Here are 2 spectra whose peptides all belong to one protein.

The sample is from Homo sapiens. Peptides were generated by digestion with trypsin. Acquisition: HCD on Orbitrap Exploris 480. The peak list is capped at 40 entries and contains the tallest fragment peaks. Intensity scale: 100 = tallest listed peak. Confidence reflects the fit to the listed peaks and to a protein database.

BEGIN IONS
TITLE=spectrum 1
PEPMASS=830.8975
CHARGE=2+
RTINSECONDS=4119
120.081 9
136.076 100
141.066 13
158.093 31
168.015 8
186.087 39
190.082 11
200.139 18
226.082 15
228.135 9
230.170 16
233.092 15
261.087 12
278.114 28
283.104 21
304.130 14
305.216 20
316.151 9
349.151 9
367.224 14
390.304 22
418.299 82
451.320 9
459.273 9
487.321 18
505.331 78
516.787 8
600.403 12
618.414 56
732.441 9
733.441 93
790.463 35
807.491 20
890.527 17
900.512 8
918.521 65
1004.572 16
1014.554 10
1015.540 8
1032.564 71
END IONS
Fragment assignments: 168.015 -> y1, 418.299 -> b1, 505.331 -> b2, 618.414 -> b3, 733.441 -> b4, 790.463 -> b5, 918.521 -> b6, 1032.564 -> b7, 487.321 -> b2-18, 600.403 -> b3-18, 900.512 -> b6-18, 1014.554 -> b7-18, 1015.540 -> b7-17, 390.304 -> a1, 890.527 -> a6, 1004.572 -> a7, 158.093 -> internal GQ-28, 186.087 -> internal GQ, 200.139 -> internal NI-28, 228.135 -> internal NI, 278.114 -> internal YN, 316.151 -> internal SLD, 349.151 -> internal YNA, 136.076 -> immonium Y, 305.216 -> cleaved tag
Peptide call: [TMTpro]-LSLDGQNIYNAC[Methylthio], very high

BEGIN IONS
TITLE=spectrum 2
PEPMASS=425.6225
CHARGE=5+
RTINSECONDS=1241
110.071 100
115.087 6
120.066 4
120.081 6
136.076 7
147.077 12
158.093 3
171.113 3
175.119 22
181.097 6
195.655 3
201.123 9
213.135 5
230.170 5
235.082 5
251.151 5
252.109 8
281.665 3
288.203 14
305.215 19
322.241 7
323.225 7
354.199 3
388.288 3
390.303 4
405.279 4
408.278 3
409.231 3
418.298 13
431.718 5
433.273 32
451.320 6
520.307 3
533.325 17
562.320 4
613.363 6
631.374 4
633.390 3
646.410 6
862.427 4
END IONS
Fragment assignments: 175.119 -> y1, 288.203 -> y2, 213.135 -> y3^2, 562.320 -> y4, 281.665 -> y4^2, 862.427 -> y7, 431.718 -> y7^2, 418.298 -> b1, 533.325 -> b2, 646.410 -> b3, 158.093 -> y1-17, 390.303 -> a1, 171.113 -> internal LG, 251.151 -> internal LH, 252.109 -> internal HN, 110.071 -> immonium H, 305.215 -> cleaved tag
Peptide call: [TMTpro]-IDLHNHDLGENHHLR, very high

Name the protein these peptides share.
Polypyrimidine tract-binding protein 1 (PTBP1, P26599).

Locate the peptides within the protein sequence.
LSLDGQNIYNAC (239-250), IDLHNHDLGENHHLR (535-549).

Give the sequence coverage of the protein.
5% (27 of 557 residues).